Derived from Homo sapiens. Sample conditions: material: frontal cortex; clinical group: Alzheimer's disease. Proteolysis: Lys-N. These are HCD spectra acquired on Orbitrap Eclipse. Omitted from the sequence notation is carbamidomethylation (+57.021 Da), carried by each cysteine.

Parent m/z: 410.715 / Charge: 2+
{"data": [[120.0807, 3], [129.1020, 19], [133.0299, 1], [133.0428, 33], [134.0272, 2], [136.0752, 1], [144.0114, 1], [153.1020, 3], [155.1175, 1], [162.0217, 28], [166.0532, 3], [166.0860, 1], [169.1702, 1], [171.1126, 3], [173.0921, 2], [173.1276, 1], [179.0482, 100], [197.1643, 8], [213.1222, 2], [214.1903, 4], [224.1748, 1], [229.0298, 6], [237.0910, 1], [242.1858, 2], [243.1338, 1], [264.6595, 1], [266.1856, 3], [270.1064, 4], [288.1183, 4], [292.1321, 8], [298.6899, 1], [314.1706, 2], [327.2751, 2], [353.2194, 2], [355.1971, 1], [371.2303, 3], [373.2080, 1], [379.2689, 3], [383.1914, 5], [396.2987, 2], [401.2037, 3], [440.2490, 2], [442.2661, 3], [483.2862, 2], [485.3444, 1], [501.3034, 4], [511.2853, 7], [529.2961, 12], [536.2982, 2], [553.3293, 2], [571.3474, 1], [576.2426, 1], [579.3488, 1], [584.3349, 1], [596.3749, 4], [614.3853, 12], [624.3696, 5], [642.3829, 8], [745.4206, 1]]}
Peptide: KIEASLC
Confidence: 95%
Other candidates: none in contention
Molecular formula: C34H61N9O12S
Monoisotopic mass: 819.4160 Da
Bond coverage: 5 of 6
Source protein: Guanine nucleotide-binding protein G(I)/G(S)/G(O) subunit gamma-3 (GNG3, P63215)
Species: Homo sapiens
Neutral mass: 819.415 Da
Termini: one end was not made by the enzyme
Ion assignments: 133.0428 = imm(C(cam)), 179.0482 = y1, 213.1222 = b4-NH3 2+, 214.1903 = a2, 224.1748 = b2-H2O, 242.1858 = b2, 243.1338 = internal IE, 270.1064 = internal EAS-H2O, 288.1183 = internal EAS, 292.1321 = y2, 314.1706 = internal IEA, 353.2194 = b3-H2O, 371.2303 = b3, 401.2037 = internal IEAS, 442.2661 = b4, 501.3034 = a5, 511.2853 = b5-H2O, 529.2961 = b5, 614.3853 = a6, 624.3696 = b6-H2O, 642.3829 = b6